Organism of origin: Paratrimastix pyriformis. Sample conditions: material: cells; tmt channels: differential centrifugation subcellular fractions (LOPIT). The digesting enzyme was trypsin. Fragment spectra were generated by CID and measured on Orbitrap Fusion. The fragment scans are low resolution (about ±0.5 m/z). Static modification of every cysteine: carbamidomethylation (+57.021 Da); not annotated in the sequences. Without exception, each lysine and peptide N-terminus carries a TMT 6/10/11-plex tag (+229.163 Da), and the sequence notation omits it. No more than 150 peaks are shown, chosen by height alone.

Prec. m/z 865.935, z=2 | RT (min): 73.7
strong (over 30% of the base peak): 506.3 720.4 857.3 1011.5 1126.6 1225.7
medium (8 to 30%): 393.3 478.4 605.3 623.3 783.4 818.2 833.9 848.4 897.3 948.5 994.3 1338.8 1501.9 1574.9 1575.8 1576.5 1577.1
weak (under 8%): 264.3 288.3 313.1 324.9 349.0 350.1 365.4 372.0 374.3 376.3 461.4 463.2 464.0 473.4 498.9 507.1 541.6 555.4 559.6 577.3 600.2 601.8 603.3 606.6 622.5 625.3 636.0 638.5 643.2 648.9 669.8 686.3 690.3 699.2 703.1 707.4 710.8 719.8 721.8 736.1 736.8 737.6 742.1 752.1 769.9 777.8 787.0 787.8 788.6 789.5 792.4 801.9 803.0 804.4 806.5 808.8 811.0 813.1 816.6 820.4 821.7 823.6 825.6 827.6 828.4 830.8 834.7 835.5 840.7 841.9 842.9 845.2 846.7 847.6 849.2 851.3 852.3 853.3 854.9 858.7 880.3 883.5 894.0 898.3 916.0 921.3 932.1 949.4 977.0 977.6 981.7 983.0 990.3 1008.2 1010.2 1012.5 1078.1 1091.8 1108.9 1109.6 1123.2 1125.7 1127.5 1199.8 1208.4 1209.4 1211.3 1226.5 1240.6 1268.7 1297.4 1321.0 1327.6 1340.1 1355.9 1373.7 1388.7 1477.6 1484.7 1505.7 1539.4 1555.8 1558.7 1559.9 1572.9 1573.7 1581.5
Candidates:
1) YLVDNNCCSK	99%
Elemental formula: C67[13C]8H121N17[15N]2O23S2; Calculated mass: 1729.8533 Da; Intensity explained: 58%; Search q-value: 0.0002; Protein match: NAD-dependent epimerase/dehydratase family protein (PAPYR_2414, A0ABQ8USP5); Location: 5555-5564; Organism: Paratrimastix pyriformis; Observed mass: 1729.855 Da; Stretches of unproven order: none
Assignments:
- 365.4: a1+
- 376.3: y1+
- 393.3: b1+
- 463.2: y2+
- 478.4: a2+
- 506.3: b2+
- 507.1: b2+ M+1
- 577.3: a3+
- 605.3: b3+ or y3-H2O+
- 623.3: y3+
- 720.4: b4+
- 783.4: y4+
- 816.6: b5-H2O+
- 857.3: precursor-H2O++
- 897.3: y5+
- 898.3: y5+ M+1
- 948.5: b6+
- 949.4: b6+ M+1
- 994.3: y6-NH3+
- 1011.5: y6+
- 1012.5: y6+ M+1
- 1126.6: y7+
- 1127.5: y7+ M+1
- 1225.7: y8+
- 1226.5: y8+ M+1
- 1268.7: b8+
- 1338.8: y9+